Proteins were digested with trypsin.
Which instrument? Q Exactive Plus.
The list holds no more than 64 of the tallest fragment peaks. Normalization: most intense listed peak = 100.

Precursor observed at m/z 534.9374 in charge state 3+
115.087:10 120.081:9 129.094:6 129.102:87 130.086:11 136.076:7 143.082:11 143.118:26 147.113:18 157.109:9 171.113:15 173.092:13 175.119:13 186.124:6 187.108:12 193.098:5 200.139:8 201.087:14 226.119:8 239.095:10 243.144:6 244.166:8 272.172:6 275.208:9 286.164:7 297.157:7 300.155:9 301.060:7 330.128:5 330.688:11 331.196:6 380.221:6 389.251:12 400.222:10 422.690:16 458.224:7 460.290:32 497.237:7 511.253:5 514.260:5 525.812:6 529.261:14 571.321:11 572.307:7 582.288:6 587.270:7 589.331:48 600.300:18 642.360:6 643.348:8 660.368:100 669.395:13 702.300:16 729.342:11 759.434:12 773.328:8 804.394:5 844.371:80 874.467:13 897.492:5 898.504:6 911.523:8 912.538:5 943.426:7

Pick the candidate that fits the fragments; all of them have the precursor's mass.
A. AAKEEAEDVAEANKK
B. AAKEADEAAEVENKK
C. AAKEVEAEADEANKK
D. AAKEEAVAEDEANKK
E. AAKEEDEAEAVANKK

A. How many b and y ions does each candidate match? 17 for A, 5 for B, 7 for C, 9 for D and 12 for E.

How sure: 0.99
Fragment matches:
147.11 → y(1)
275.21 → y(2)
389.25 → y(3)
460.29 → y(4)
589.33 → y(5)
660.37 → y(6)
330.69 → y(6)(2+)
759.43 → y(7)
380.22 → y(7)(2+)
874.47 → y(8)
143.08 → b(2)
400.22 → b(4)
529.26 → b(5)
600.30 → b(6)
729.34 → b(7)
844.37 → b(8)
422.69 → b(8)(2+)
129.10 → y(1)-H2O
130.09 → y(1)-NH3
571.32 → y(5)-H2O
572.31 → y(5)-NH3
286.16 → y(5)-H2O(2+)
642.36 → y(6)-H2O
643.35 → y(6)-NH3
511.25 → b(5)-H2O
582.29 → b(6)-H2O
115.09 → a(2)
143.12 → internal VA-CO
171.11 → internal VA
173.09 → internal EA-CO
200.14 → internal AK
201.09 → internal EA
243.14 → internal NK
300.16 → internal VAE
330.13 → internal EEA
458.22 → internal AKEE